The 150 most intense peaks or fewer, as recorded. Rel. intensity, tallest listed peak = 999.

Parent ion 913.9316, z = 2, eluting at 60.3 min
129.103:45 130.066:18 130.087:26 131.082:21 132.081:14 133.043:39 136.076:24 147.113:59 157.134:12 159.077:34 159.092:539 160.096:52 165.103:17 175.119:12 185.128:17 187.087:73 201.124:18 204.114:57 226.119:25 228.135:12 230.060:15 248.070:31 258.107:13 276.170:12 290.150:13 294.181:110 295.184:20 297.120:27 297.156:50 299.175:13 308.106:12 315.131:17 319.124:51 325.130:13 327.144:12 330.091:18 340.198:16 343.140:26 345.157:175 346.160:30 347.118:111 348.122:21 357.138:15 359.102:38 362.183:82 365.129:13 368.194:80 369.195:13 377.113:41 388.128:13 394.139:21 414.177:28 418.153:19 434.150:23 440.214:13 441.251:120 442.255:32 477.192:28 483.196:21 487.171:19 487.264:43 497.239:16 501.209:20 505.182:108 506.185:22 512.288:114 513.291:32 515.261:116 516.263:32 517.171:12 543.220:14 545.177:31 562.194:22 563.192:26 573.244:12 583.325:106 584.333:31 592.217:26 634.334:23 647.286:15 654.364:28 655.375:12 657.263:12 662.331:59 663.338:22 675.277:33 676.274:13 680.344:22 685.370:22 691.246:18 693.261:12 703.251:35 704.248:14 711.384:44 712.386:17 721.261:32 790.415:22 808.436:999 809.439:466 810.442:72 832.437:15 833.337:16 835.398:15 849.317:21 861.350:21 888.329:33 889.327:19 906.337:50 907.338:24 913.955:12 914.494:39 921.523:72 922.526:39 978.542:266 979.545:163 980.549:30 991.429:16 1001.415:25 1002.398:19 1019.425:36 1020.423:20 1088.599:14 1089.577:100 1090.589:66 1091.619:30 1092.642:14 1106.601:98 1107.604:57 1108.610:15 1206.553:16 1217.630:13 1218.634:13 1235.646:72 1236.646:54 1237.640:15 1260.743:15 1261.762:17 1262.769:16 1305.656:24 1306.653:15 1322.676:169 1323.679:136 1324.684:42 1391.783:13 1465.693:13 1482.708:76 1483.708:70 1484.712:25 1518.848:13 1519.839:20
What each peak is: [(147.113, "y1"), (294.181, "y2"), (441.251, "y3"), (512.288, "y4"), (583.325, "y5"), (654.364, "y6"), (711.384, "y7"), (808.436, "y8"), (921.523, "y9"), (978.542, "y10"), (1106.601, "y11"), (1235.646, "y12"), (1322.676, "y13"), (1482.708, "y14"), (159.077, "b2"), (345.157, "b3"), (505.182, "b4"), (592.217, "b5"), (721.261, "b6"), (849.317, "b7"), (906.337, "b8"), (1019.425, "b9"), (129.103, "y1-H2O"), (130.087, "y1-NH3"), (276.170, "y2-H2O"), (1089.577, "y11-NH3"), (1217.630, "y12-H2O"), (1305.656, "y13-NH3"), (1465.693, "y14-NH3"), (327.144, "b3-H2O"), (703.251, "b6-H2O"), (888.329, "b8-H2O"), (1001.415, "b9-H2O"), (1002.398, "b9-NH3"), (131.082, "a2"), (477.192, "a4"), (693.261, "a6"), (991.429, "a9"), (226.119, "internal PGA"), (230.060, "internal C(+57.02)S-H2O"), (248.070, "internal C(+57.02)S"), (258.107, "internal EQ"), (290.150, "internal AAF"), (297.120, "internal EQG-H2O"), (297.156, "internal PGAA"), (299.175, "internal QGL"), (315.131, "internal EQG"), (319.124, "internal WC(+57.02)-CO"), (347.118, "internal WC(+57.02)"), (359.102, "internal C(+57.02)SE-H2O"), (368.194, "internal PGAAA"), (377.113, "internal C(+57.02)SE"), (418.153, "internal AWC(+57.02)"), (434.150, "internal WC(+57.02)S"), (515.261, "internal PGAAAF"), (563.192, "internal WC(+57.02)SE"), (133.043, "imm C(cam)"), (159.092, "imm W"), (160.096, "imm W iso1"), (295.184, "y2 iso1"), (346.160, "b3 iso1"), (348.122, "internal WC(+57.02) iso1"), (369.195, "internal PGAAA iso1"), (442.255, "y3 iso1"), (506.185, "b4 iso1"), (513.291, "y4 iso1"), (516.263, "internal PGAAAF iso1"), (584.333, "y5 iso1"), (655.375, "y6 iso1"), (704.248, "b6-H2O iso1"), (712.386, "y7 iso1"), (809.439, "y8 iso1"), (810.442, "y8 iso2"), (889.327, "b8-H2O iso1"), (907.338, "b8 iso1"), (922.526, "y9 iso1"), (979.545, "y10 iso1"), (980.549, "y10 iso2"), (1020.423, "b9 iso1"), (1090.589, "y11-NH3 iso1"), (1107.604, "y11 iso1"), (1108.610, "y11 iso2"), (1218.634, "y12-H2O iso1"), (1236.646, "y12 iso1"), (1237.640, "y12 iso2"), (1306.653, "y13-NH3 iso1"), (1323.679, "y13 iso1"), (1324.684, "y13 iso2"), (1483.708, "y14 iso1"), (1484.712, "y14 iso2")]
Top hit: SAWC(+57.02)SEQGLPGAAAFFK [confident]
Mods: carbamidomethylation on C4
Chemical formula: C83H119N21O24S
Mass error: +1.6 ppm
Backbone bonds with an ion: 15 of 16
Protein's organism: Photorhabdus laumondii
Cleavage: one end was not made by the enzyme

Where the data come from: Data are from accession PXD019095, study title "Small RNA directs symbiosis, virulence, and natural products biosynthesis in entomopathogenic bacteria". Sample origin: Photorhabdus laumondii. Proteolytic enzyme: trypsin. Data were collected on Q Exactive.